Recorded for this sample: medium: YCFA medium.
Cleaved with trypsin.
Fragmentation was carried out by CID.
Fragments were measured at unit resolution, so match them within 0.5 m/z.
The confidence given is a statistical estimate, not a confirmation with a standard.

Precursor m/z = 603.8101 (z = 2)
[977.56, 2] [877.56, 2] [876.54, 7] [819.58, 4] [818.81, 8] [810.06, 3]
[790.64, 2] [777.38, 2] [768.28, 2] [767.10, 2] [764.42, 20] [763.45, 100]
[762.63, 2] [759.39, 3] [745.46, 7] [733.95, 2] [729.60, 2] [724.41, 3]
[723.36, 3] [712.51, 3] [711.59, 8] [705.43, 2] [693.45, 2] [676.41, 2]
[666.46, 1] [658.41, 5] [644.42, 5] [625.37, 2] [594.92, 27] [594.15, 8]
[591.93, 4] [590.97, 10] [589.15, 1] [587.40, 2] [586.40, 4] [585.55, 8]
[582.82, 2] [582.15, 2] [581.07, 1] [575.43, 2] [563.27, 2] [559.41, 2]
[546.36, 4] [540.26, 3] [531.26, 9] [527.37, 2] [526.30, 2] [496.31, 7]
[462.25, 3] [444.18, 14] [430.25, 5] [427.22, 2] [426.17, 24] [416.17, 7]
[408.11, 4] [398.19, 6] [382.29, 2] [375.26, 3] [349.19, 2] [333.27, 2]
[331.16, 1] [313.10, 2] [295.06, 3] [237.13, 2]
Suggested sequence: GN[+0.9840]GTIPAVYSAR
Estimated probability: 0.98
Other possibilities: none
Chemical formula: C52H83N15O18
Calculated monoisotopic mass: 1205.6041 Da
Explained intensity: 58%
Bonds covered: 5 of 11
Neutral mass: 1205.606 Da
Order not shown by the fragments: G1-G3, P6-V8, S10-R12
Assignments:
m/z 313.10: b4-H2O
m/z 333.27: y3
m/z 416.17: a5
m/z 426.17: b5-H2O
m/z 444.18: b5
m/z 496.31: y4
m/z 594.92: prec-H2O²⁺
m/z 693.45: b8-H2O
m/z 745.46: y7-H2O
m/z 763.45: y7
m/z 764.42: y7+i
m/z 876.54: y8
m/z 877.56: y8+i
m/z 977.56: y9